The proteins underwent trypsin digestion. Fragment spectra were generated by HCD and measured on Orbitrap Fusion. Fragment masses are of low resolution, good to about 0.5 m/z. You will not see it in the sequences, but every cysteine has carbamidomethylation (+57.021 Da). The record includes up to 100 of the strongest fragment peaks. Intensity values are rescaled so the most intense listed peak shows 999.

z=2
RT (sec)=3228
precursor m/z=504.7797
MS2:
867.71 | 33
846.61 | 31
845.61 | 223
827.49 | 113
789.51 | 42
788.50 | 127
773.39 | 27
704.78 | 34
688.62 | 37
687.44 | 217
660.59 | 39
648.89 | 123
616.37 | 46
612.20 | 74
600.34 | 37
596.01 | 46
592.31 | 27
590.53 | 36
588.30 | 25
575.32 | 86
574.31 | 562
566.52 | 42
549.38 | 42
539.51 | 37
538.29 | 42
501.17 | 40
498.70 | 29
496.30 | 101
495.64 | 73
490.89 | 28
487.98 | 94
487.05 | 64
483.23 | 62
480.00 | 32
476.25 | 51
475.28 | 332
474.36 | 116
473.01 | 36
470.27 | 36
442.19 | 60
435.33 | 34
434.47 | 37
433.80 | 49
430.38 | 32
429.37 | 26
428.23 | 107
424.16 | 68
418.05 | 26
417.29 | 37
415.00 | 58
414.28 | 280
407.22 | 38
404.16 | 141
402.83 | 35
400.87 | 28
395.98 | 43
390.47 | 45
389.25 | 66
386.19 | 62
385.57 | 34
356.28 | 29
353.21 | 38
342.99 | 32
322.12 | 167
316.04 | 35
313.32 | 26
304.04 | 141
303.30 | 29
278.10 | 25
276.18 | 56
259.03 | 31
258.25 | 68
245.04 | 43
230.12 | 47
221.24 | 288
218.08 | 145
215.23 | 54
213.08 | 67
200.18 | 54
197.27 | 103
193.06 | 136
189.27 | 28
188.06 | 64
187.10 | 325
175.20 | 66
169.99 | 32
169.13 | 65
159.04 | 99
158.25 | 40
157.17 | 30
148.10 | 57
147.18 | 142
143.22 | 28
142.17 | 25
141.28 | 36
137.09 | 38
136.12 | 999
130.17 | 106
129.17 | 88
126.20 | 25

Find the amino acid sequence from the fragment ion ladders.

Precursor m/z 504.7797, charge 2+, neutral mass 1007.545 Da.

y series, reading in from the C-terminus, initial value water plus a proton (19.018):
y1 147.18: +128.16 = K/Q
y2 218.08: +70.90 = A
y3 404.16: +186.08 = W
y4 475.28: +71.12 = A
y5 574.31: +99.03 = V
y6 687.44: +113.13 = L/I
y7 788.50: +101.06 = T
y8 845.61: +57.11 = G
Last y -> MH+ (whole peptide): 162.94 = Y

The b ladder begins at 1.007 (a proton) and is read from the N-terminus:
b2 221.24: +220.23 = tentatively G + Y, order unknown
b3 322.12: +100.88 = T

Sequence matched: YGTLVAWAK (theoretical mass 1007.544 Da). These steps cannot tell L from I or K from Q.

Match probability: 99%
Peak labels:
129.17: y1-H2O
130.17: y1-NH3
147.18: y1
159.04: immonium W
193.06: a2
200.18: y2-H2O
218.08: y2
221.24: b2
304.04: b3-H2O
322.12: b3
404.16: y3
414.28: y8-H2O++
417.29: b4-H2O
475.28: y4
476.25: y4 13C
574.31: y5
575.32: y5 13C
687.44: y6
688.62: y6 13C
773.39: b7-H2O
788.50: y7
789.51: y7 13C
827.49: y8-H2O
845.61: y8
846.61: y8 13C